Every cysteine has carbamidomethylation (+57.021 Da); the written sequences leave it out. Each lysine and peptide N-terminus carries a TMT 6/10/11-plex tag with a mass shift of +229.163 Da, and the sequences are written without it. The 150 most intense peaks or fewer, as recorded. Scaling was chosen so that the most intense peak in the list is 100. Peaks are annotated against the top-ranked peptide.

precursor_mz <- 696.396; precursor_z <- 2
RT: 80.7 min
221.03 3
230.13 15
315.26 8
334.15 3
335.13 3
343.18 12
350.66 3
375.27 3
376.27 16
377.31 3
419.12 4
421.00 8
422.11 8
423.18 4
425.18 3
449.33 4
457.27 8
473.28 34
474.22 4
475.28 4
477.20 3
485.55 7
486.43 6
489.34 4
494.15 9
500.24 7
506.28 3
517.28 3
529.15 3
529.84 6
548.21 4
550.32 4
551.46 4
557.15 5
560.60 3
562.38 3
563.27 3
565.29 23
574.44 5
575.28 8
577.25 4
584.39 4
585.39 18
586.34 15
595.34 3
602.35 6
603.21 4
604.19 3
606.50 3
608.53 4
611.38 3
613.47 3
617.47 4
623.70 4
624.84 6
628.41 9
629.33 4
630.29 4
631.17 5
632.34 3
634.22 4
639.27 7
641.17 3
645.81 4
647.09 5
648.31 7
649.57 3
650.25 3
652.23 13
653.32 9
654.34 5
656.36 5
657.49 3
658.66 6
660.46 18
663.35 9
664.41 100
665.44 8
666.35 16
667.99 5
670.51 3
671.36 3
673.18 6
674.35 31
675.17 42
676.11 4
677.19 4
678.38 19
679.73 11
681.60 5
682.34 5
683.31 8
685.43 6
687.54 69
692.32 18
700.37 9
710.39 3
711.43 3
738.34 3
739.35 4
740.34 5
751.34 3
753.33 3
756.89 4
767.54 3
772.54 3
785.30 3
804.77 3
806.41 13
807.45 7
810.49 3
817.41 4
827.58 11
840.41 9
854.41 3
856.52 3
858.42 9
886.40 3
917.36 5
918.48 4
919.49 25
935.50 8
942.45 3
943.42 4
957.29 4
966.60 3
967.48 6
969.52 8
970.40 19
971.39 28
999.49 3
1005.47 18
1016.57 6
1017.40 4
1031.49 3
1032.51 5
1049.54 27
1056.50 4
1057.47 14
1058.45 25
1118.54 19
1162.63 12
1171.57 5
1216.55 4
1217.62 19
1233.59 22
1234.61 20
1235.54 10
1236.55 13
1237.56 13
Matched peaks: y6 (692.32) | y8 (935.50) | y9 (1049.54) | b1 (343.18) | b2 (457.27) | b3 (585.39) | b4 (700.37) | b6 (858.42) | b7 (1005.47) | b8 (1118.54) | b9 (1217.62) | y4-NH3 (517.28) | y6-H2O (674.35) | y9-H2O (1031.49) | y9-NH3 (1032.51) | b4-H2O (682.34) | b4-NH3 (683.31) | b5-H2O (739.35) | b5-NH3 (740.34) | b6-H2O (840.41) | a1 (315.26) | precursor-H2O^2 (687.54)
Peptide: INQDGTFLVR - confident
PTMs: only the fixed ones | Elemental formula: C59[13C]4H103N16[15N]O18 | Monoisotopic mass: 1390.7772 Da | Matched intensity: 24% | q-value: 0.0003 | Source protein: Lymphocyte cytosolic protein 2 (LCP2, Q13094) | Position in protein: 439-448 | Species: Homo sapiens | Order not fixed by the main ion series: G5-T6

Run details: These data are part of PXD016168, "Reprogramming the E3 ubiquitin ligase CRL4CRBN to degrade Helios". The sample material stems from Homo sapiens. Experimental condition: run type: fraction series; strain: Jurkat; material: cells; health: T-cell acute lymphoblastic leukemia cell line; time: 4 hours; tmt channels: vehicle (DMSO) x3, ALV1 1 µM, ALV2 1 µM; fraction: 5. The proteins underwent trypsin digestion. Run on Orbitrap Fusion Lumos, fragmented with CID. Fragments were measured at unit resolution, so match them within 0.5 m/z.